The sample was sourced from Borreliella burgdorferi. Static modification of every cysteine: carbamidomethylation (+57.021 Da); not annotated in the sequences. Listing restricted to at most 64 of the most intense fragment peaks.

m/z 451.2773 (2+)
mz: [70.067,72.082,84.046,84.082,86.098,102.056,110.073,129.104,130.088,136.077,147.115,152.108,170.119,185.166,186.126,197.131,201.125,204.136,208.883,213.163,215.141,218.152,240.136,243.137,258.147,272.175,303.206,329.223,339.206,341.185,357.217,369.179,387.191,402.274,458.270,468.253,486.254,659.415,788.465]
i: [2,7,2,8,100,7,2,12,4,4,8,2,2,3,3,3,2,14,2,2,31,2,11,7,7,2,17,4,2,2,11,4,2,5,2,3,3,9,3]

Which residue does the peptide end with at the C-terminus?
That is lysine (K).

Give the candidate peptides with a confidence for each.
LEKN(+0.98)LRK
Conf.: confident

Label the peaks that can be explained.
86.098 immonium L/I, 215.141 a2, 303.206 y2, 129.104 y1-H2O, 357.217 internal-KN(+0.98)L, 240.136 internal-EK-H2O, 659.415 y5, 84.082 immonium K-NH3, 147.115 y1, 243.137 b2, 258.147 internal-EK, 102.056 immonium E, 130.088 y1-NH3, 486.254 b4, 788.465 y6, 468.253 b4-H2O, 84.046 immonium E-H2O

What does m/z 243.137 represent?
m/z 243.137 represents b2, namely the first 2 residues (LE), charge 1+.

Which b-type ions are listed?
b2 and b4.